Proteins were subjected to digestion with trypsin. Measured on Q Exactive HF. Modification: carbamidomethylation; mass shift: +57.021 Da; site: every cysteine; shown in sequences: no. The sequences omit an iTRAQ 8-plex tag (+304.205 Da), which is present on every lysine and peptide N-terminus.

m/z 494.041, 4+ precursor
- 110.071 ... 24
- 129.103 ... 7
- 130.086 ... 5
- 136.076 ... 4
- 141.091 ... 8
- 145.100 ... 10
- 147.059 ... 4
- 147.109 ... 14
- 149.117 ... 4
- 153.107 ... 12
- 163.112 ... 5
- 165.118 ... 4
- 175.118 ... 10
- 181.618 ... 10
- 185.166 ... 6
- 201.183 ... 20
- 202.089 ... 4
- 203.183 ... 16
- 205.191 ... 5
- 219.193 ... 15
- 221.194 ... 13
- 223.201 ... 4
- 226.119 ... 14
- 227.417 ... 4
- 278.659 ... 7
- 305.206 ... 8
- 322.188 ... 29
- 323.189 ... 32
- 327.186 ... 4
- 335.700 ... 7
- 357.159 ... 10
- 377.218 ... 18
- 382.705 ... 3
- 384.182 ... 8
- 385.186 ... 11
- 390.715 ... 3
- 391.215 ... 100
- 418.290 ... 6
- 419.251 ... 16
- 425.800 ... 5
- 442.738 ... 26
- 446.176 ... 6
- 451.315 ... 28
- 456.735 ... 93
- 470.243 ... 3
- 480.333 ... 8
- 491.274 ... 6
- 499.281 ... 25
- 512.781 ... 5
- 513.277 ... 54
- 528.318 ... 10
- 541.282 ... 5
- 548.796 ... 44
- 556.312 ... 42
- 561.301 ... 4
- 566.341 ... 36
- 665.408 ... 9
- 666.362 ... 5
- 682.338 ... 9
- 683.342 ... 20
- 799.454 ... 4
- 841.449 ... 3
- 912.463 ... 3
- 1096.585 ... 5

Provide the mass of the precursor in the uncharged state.
The neutral mass is 1972.135 Da, from (m/z − 1.00728) × 4.

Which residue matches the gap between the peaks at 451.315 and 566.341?
The observed gap, 115.026, agrees with the residue mass of aspartate (D), 115.027.

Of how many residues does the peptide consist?
Number of residues: 12.

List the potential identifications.
* NHPQMIAVLVDK (very high)

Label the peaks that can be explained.
391.215 [b4²⁺] | 456.735 [b5²⁺] | 513.277 [b6²⁺] | 548.796 [b7²⁺] | 556.312 [b2] | 566.341 [y2] | 451.315 [y1] | 110.071 [Imm-H] | 419.251 [b1] | 226.119 [int. PQ] | 357.159 [int. PQM] | 528.318 [a2] | 665.408 [y3] | 278.659 [b2²⁺] | 1096.585 [b7] | 327.186 [b3²⁺] | 470.243 [int. PQMI] | 382.705 [b4-NH3²⁺] | 912.463 [b5]

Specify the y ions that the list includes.
y1, y2 and y3.

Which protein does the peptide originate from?
Nuclear cap-binding protein subunit 1 (NCBP1, A0A452FCH8), residues 601 to 612 (other genes whose proteins hold it: 1).